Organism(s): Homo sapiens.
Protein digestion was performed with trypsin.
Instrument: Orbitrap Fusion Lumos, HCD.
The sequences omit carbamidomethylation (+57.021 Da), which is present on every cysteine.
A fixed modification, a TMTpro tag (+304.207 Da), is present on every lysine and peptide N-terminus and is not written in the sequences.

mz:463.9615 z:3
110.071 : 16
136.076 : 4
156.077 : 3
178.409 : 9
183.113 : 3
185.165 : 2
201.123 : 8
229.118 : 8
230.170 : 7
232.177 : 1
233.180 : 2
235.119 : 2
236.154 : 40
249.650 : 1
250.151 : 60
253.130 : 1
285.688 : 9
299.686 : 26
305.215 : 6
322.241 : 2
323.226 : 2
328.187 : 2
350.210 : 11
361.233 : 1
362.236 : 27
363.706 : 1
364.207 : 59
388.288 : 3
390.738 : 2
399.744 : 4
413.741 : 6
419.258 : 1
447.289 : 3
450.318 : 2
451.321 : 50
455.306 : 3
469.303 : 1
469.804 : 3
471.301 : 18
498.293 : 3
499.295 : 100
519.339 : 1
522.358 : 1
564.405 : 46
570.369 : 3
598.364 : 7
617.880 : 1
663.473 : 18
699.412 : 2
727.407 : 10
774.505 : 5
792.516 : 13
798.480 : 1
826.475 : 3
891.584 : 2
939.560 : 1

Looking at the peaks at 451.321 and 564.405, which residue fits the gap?
Difference 113.084, in line with leucine or isoleucine (L/I) (residue mass 113.084).

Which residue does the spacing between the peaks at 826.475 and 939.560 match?
Gap 113.085: leucine or isoleucine (L/I), residue mass 113.084.

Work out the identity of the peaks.
451.32 -> y(1) +K | 564.41 -> y(2) +L | 663.47 -> y(3) +V | 792.52 -> y(4) +E | 891.58 -> y(5) +V | 362.24 -> b(1) +G | 499.30 -> b(2) +H | 250.15 -> b(2)^2 | 598.36 -> b(3) +V | 299.69 -> b(3)^2 | 727.41 -> b(4) +E | 364.21 -> b(4)^2 | 826.48 -> b(5) +V | 413.74 -> b(5)^2 | 939.56 -> b(6) +L | 774.51 -> y(4)-18 | 471.30 -> a(2) | 570.37 -> a(3) | 699.41 -> a(4) | 798.48 -> a(5) | 201.12 -> int VE-28 | 229.12 -> int VE | 328.19 -> int VEV | 110.07 -> Imm-H | 305.22 -> intact tag

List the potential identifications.
1. GHVEVLK [99%]

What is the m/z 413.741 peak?
What appears at m/z 413.741 is b(5)^2, namely the first 5 residues (GHVEV), charge 2+.